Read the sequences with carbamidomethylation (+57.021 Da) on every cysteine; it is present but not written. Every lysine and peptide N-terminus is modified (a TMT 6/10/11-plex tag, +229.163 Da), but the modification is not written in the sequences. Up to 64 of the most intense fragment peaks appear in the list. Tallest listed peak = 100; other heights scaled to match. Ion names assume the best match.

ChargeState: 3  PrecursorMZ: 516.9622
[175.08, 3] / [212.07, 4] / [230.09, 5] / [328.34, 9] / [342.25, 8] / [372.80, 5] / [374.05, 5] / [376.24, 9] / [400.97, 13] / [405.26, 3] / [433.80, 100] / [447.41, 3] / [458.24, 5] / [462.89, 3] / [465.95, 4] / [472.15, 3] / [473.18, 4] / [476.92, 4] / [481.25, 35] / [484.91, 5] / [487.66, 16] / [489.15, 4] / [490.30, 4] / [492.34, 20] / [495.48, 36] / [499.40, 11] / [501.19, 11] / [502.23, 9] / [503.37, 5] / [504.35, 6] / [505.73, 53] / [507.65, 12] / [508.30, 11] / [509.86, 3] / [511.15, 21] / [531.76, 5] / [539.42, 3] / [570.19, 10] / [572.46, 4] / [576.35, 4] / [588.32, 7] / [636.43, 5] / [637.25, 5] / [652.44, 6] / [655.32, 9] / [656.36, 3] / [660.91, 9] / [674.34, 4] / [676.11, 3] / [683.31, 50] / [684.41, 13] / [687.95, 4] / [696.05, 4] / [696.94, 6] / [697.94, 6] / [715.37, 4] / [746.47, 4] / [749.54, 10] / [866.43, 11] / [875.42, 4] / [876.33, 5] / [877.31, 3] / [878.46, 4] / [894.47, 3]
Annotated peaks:
  175.08 y1+
  328.34 y6++
  342.25 b4++
  433.80 y8++
  490.30 y9++
  511.15 precursor-H2O+++
  531.76 b8++
  570.19 b3+
  588.32 b9++
  655.32 y6+
  656.36 y6+ isotope
  683.31 b4+
  684.41 b4+ isotope
  687.95 b11++
  866.43 y8+
  894.47 b6+
Peptide call: NPEIPNPAIAQR - very high, 98%
Modifications: only the fixed ones; Calculated mass: 1547.8623 Da; Matched intensity: 39%; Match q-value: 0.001; Protein: SWI/SNF-related matrix-associated actin-dependent regulator of chromatin subfamily A member 1 (Smarca1, Q6PGB8); Taxon: Mus musculus; Stretches of unproven order: N1-E3, P5-N6, P7-A8, A10-Q11

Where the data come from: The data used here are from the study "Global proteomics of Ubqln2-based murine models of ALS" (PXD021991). Organisms in this study: Homo sapiens and Mus musculus. The peptides result from digestion with trypsin. The method of fragmentation was CID. MS2 resolution: low (0.5 m/z tolerance).